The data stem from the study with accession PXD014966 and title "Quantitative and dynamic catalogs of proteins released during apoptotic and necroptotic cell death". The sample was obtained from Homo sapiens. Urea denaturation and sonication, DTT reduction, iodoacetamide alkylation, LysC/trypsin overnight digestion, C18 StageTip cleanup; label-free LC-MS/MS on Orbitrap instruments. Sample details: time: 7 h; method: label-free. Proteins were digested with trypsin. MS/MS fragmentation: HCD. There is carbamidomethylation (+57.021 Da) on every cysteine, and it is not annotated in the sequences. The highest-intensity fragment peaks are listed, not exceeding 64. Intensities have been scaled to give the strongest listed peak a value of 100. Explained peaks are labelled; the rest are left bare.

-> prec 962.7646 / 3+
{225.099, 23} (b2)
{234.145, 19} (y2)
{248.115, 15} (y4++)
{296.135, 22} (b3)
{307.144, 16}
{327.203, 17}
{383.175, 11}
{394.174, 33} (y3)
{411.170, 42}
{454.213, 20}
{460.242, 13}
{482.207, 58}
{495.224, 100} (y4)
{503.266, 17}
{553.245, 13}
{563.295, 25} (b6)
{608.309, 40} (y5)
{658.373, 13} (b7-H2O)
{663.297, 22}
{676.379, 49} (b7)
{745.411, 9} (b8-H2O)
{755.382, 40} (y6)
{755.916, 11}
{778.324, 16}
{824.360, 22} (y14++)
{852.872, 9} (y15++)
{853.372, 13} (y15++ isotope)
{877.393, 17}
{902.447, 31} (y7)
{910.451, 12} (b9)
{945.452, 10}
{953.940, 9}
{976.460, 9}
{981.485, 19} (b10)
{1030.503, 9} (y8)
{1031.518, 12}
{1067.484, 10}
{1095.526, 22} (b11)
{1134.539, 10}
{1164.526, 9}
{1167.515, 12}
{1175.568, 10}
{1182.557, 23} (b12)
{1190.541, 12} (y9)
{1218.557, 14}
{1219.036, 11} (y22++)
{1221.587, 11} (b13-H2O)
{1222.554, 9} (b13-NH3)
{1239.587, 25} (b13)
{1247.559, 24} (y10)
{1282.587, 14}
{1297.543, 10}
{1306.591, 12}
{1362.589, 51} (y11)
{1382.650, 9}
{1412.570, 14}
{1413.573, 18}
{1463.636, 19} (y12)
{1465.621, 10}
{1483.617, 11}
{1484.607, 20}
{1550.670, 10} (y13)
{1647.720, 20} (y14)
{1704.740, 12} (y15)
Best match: HSAPGLLSM[Oxidation]ANSGPSTN[Deamidated]GCQFFITCSK, probability 99%
Modified residues: oxidation on M9 and deamidation on N17
Precursor mass error: -2.2 ppm
Bonds covered: 22 of 26
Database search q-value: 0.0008
Protein match: Peptidyl-prolyl cis-trans isomerase H (PPIH, O43447)
Taxon: Homo sapiens
Residues whose order the peaks leave open: H1-S2, P4-G5, S8-M9, S26-K27